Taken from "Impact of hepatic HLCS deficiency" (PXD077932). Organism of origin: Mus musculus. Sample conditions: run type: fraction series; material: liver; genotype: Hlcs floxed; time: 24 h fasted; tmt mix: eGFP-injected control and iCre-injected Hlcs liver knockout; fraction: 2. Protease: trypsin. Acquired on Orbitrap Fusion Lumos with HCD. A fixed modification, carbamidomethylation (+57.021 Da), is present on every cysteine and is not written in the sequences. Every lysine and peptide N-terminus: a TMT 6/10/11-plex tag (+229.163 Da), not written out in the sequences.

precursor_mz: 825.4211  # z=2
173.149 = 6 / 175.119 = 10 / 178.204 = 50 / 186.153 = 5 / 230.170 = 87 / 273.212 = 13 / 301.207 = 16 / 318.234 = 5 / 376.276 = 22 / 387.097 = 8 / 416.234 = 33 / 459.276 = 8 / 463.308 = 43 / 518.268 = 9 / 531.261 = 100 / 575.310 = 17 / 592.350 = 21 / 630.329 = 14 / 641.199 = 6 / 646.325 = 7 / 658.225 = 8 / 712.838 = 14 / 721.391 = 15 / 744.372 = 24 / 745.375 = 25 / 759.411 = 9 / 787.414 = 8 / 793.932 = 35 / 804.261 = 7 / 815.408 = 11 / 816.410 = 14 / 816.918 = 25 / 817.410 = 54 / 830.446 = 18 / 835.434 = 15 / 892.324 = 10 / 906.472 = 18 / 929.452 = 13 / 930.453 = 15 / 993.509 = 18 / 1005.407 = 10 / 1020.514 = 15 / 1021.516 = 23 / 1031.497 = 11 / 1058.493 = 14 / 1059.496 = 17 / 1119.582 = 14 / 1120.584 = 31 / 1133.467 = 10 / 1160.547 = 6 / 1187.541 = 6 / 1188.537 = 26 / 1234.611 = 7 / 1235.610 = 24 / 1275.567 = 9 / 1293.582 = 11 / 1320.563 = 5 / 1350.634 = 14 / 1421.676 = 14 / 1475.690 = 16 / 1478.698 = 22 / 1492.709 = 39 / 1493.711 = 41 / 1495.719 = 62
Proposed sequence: ADDVNANEESK [firm, 99%]
Error: -2.0 ppm | Share of listed intensity explained: 45% | From protein: Lymphatic vessel endothelial hyaluronic acid receptor 1 (Lyve1, Q8BHC0) | Protein's organism: Mus musculus
Fragment ions:
- 230.170: intact tag
- 273.212: a1
- 301.207: b1
- 376.276: y1
- 416.234: b2
- 463.308: y2
- 531.261: b3
- 592.350: y3
- 630.329: b4
- 721.391: y4
- 744.372: b5
- 787.414: a6
- 815.408: b6
- 816.410: precursor-18(2+)
- 816.918: precursor-18(2+) iso1
- 835.434: y5
- 906.472: y6
- 929.452: b7
- 930.453: b7 iso1
- 1020.514: y7
- 1058.493: b8
- 1059.496: b8 iso1
- 1119.582: y8
- 1187.541: b9
- 1234.611: y9